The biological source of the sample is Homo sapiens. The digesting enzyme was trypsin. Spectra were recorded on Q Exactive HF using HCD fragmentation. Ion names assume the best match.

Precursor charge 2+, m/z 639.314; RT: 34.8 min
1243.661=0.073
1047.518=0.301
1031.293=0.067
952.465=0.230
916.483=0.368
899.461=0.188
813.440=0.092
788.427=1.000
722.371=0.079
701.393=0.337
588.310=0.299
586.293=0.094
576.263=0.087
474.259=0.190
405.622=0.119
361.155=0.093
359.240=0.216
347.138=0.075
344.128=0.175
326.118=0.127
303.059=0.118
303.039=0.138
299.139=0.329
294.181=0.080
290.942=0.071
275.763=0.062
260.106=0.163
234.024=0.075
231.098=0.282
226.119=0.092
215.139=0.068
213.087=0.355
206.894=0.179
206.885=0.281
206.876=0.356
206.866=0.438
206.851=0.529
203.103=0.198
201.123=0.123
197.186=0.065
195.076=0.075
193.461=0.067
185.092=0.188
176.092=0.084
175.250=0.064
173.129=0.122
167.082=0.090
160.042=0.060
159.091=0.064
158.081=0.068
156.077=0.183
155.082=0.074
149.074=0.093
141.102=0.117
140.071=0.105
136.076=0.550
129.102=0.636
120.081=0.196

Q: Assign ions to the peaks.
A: 359.240 is y3 +RLA | 588.310 is y5 +ND | 701.393 is y6 +L | 788.427 is y7 +S | 916.483 is y8 +Q | 1047.518 is y9 +M | 231.098 is b2 +ET | 899.461 is y8-NH3 | 213.087 is b2-H2O | 344.128 is b3-H2O | 203.103 is a2 | 347.138 is MQS internal | 361.155 is TMQ internal

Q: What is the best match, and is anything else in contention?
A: ETMQSLNDRLA
Confidence: 99%
Not ruled out: none

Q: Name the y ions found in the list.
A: y3, y5, y6, y7, y8 and y9.

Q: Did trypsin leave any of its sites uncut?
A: Number missed: 1, directly after R9.

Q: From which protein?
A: Keratin, type I cytoskeletal 18 (KRT18, P05783), residues 82 to 92; it is shared, with other genes numbering 1.

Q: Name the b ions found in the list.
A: b2.